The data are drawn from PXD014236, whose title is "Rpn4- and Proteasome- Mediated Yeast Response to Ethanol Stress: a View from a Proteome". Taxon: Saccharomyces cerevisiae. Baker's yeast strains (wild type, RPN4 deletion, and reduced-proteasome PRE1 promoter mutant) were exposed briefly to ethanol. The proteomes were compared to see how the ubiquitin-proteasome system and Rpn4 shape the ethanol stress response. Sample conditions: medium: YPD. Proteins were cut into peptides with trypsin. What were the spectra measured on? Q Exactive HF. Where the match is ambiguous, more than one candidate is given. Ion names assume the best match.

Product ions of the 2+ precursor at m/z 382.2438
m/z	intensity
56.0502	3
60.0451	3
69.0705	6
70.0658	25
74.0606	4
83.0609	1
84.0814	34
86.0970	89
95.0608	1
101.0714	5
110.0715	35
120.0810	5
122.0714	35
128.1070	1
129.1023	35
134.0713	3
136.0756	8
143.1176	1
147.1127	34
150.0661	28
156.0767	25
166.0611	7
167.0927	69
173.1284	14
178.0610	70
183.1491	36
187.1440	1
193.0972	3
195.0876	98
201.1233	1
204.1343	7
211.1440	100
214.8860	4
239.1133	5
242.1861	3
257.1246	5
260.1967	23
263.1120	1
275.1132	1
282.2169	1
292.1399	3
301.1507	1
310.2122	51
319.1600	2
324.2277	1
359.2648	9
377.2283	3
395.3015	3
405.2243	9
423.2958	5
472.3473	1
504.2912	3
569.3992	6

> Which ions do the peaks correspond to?
ion	m/z
immonium P	70.0658
immonium K-NH3	84.0814
immonium L/I	86.0970
immonium H	110.0715
y1-H2O	129.1023
y1	147.1127
a2	167.0927
internal PL-CO	183.1491
b2	195.0876
internal PL	211.1440
y2-H2O	242.1861
y2	260.1967
b3	292.1399
internal PLV	310.2122
y3	359.2648
a4	377.2283
b4	405.2243
internal PLVL	423.2958
y4	472.3473
b5	504.2912
y5	569.3992

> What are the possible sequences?
GHPLVLK
Est. probability: 0.98

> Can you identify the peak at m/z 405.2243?
The peak at m/z 405.2243 is assigned to b4, which represents the first 4 residues (GHPL), charge 1+.